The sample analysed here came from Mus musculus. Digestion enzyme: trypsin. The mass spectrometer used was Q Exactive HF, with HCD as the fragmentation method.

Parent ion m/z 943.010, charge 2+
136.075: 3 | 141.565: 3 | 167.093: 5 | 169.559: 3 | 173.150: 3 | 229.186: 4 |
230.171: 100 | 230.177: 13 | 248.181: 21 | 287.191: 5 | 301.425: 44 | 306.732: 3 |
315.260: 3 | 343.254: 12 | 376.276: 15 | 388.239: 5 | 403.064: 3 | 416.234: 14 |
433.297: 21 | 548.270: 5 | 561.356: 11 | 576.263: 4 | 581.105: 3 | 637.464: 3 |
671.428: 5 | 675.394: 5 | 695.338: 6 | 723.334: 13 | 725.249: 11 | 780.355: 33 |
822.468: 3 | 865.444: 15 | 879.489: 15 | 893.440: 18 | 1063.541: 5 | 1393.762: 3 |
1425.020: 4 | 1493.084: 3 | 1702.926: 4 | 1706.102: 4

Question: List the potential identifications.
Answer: (+229.16)-GEC(+57.02)FGLLGFNGAGK(+229.16)
Match confidence: 0.99

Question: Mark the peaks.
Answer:
ion	m/z
tag ion	230.171
b5	780.355
y2	433.297
b6	893.440
a6	865.444
y7	879.489
y1	376.276
b2	416.234
b4	723.334
y4	561.356
a4	695.338
b8	1063.541
a3	548.270
b1	287.191
y5	675.394
a2	388.239
b3	576.263
y6	822.468